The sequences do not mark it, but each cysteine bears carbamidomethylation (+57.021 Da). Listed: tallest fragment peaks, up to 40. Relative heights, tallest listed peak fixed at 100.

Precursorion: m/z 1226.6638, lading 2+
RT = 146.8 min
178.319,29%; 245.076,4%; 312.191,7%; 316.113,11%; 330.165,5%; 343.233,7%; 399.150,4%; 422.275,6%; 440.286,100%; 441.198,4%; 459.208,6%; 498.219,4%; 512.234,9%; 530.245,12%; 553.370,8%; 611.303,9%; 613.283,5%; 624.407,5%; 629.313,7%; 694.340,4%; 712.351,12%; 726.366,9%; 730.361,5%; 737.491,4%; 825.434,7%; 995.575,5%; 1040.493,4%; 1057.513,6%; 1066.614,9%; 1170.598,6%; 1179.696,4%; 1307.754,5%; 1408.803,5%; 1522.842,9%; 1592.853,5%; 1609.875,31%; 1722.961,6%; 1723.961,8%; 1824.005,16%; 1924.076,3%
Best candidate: TLDEAVTISNTQLAEELALPPVK
Chance of being right: 99%
Modified residues: none
Formula: C108H182N26O38
Theoretical neutral mass: 2451.3108 Da
Bonds covered: 17 of 22
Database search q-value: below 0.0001
Precursor neutral mass: 2451.313 Da
Order taken from the database: T1-D3, P21-K23
Interpreted peaks: int. DE 245.076; int. DEA 316.113; b3 330.165; y3 343.233; y4-H2O 422.275; y4 440.286; b4-H2O 441.198; b4 459.208; b5-H2O 512.234; b5 530.245; y5 553.370; b6-H2O 611.303; y6 624.407; b6 629.313; b7-H2O 712.351; b7 730.361; y7 737.491; b8-H2O 825.434; y9 995.575; y10 1066.614; y11 1179.696; y12 1307.754; y13 1408.803; y14 1522.842; y15-NH3 1592.853; y15 1609.875; y16 1722.961; y16 M+1 1723.961; y17 1824.005

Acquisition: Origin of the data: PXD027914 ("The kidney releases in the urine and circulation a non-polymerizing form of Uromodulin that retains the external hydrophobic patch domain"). Protease for the digest: trypsin. Ion dissociation was performed by HCD.